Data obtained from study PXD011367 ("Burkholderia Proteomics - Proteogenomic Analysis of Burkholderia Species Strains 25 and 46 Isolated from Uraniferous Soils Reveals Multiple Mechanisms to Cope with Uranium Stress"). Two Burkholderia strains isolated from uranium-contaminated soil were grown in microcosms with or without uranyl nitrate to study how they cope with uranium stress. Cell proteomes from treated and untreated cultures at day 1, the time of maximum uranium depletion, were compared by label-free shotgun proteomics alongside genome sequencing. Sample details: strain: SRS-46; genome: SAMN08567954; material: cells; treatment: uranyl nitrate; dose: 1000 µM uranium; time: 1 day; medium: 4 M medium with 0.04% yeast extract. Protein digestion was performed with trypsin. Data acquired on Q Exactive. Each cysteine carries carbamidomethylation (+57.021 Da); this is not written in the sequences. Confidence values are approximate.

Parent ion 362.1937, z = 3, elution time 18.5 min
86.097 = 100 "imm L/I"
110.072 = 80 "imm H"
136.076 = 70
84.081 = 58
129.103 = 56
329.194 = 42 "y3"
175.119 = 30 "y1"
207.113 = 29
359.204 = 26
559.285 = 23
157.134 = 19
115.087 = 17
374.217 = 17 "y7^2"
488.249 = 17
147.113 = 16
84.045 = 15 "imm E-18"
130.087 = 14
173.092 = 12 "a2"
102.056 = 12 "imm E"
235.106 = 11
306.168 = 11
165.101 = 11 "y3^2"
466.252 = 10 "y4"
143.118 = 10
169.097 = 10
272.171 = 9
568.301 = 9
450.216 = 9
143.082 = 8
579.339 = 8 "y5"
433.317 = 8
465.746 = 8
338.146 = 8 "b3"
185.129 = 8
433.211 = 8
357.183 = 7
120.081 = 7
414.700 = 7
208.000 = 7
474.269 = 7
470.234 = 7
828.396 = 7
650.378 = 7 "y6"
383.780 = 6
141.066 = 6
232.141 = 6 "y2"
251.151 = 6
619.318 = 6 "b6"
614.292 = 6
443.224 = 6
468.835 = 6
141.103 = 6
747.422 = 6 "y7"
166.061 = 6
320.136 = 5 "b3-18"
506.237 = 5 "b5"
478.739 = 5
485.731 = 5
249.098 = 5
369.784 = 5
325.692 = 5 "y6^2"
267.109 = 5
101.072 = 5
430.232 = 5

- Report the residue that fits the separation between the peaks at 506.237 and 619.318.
  For a gap of 113.081, the match is leucine or isoleucine (L/I), with residue mass 113.084.

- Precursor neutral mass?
  1083.559 Da. Working: subtract the proton mass 1.00728 from the m/z, then multiply by 3.

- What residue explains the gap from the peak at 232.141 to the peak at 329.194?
  A residue mass of 97.053, that of proline (P), matches the observed gap of 97.053.

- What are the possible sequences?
  AEHPALHPGR
Est. probability: 99%

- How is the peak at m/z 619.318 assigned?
  mz=619.318; ion=b6; description=the first 6 residues (AEHPAL), charge 1+